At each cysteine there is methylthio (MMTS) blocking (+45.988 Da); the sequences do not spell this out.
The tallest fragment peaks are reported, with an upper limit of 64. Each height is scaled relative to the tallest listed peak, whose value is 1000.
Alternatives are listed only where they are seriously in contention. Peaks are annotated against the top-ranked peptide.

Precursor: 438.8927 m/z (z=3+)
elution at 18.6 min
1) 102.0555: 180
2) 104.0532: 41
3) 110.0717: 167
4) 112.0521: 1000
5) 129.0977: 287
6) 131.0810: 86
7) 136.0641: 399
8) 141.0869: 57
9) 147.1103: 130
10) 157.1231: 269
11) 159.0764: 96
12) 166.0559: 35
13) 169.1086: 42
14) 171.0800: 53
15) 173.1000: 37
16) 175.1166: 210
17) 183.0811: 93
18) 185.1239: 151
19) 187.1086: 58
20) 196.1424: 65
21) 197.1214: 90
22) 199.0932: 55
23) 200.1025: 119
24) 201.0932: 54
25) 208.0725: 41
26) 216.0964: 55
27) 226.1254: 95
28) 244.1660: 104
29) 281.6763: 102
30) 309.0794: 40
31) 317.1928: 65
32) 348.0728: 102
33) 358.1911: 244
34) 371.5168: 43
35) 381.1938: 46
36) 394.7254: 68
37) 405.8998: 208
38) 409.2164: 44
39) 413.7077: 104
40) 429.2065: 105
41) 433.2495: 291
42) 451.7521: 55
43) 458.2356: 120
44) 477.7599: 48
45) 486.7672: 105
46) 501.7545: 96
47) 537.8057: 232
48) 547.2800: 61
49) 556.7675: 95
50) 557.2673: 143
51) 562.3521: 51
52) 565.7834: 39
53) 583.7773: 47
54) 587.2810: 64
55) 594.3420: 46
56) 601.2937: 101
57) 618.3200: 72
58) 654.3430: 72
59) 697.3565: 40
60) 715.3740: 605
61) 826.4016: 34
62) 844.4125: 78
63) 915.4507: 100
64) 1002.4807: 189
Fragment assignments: {"147.1103": "y1 +K", "547.2800": "y4 +DRE", "618.3200": "y5 +A", "715.3740": "y6 +P", "358.1911": "y6^2", "844.4125": "y7 +E", "915.4507": "y8 +A", "458.2356": "y8^2", "1002.4807": "y9 +S", "501.7545": "y9^2", "565.7834": "y10^2 +Q", "601.2937": "y11^2 +A", "697.3565": "b7", "826.4016": "y7-18", "413.7077": "y7-18^2", "556.7675": "y10-18^2", "557.2673": "y10-17^2", "102.0555": "immonium E"}
Peptide: IAQSAEPADREK
Match confidence: very high, 99%
Precursor mass error: -1.0 ppm | Intensity explained: 30% | Taxon: Gallus gallus

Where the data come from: Source organism: Gallus gallus. Recorded for this sample: strain: specific-pathogen-free White Leghorn; material: spleen; time: 4 days post-infection. The digestion used trypsin. Spectrometer: Q Exactive.